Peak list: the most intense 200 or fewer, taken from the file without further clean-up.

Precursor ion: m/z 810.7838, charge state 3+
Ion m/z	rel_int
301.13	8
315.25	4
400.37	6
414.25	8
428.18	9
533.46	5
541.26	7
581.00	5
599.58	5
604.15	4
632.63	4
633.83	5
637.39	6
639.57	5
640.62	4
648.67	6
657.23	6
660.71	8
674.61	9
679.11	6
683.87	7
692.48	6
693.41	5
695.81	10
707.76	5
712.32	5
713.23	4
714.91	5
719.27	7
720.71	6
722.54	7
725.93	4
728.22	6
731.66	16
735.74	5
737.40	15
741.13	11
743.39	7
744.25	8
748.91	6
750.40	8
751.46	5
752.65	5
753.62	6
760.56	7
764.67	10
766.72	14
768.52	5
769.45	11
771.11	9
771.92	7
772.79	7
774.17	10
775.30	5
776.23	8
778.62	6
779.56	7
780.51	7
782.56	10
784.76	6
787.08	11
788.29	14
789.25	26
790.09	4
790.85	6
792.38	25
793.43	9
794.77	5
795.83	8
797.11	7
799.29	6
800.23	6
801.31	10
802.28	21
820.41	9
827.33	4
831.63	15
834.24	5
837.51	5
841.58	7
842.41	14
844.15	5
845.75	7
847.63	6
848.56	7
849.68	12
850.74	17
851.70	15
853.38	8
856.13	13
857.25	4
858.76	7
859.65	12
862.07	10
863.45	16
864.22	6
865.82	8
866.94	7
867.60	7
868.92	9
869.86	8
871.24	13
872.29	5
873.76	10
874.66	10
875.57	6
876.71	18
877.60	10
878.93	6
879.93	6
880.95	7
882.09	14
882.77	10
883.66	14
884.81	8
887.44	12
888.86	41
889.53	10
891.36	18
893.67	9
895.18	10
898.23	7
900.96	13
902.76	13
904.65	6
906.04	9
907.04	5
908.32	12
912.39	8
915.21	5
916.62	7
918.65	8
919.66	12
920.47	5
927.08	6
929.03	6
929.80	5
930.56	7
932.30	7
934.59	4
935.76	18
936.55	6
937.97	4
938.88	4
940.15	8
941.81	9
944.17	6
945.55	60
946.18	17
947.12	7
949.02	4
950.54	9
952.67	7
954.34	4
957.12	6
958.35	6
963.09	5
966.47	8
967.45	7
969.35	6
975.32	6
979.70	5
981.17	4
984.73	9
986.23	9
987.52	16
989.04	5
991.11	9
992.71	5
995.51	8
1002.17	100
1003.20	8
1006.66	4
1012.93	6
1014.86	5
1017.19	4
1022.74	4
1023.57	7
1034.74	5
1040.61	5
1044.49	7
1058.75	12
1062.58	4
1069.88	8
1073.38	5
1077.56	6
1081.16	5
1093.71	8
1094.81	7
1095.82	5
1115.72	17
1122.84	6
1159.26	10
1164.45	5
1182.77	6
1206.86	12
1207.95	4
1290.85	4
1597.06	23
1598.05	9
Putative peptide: ISNIILDSLIESTRFENPQIK
Chance of being right: 99%
Modified residues: none; Monoisotopic mass: 2429.3166 Da; Precursor error: +5.3 ppm; Explained intensity: 18%; Backbone bonds with an ion: 9 of 20; Measured neutral mass: 2429.330 Da
Assigned peaks: b3 = 315.25, b4 = 428.18, b5 = 541.26, y12^2 = 731.66, y19^3 = 744.25, b7 = 769.45, y13^2 = 788.29, y14^2 = 831.63, y15^2 = 888.86, y16^2 = 945.55, y17^2 = 1002.17, y18^2 = 1058.75, y19^2 = 1115.72, y20^2 = 1159.26

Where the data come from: The study covers Mesomycoplasma hyopneumoniae J and Mesomycoplasma hyopneumoniae 7448. Protein extracts TCA-acetone precipitated, urea solubilised, reduced, alkylated, trypsin digested, HLB desalted; nanoLC on PepMap C18 with Orbitrap Elite data-dependent top-15 MS/MS, two technical replicates per biological replicate. Sample conditions: strain: 7448; treatment: control (no stress). Proteins were subjected to digestion with trypsin. Note that the data were acquired on LTQ Orbitrap Elite with CID fragmentation. Fragments were measured at unit resolution, so match them within 0.5 m/z.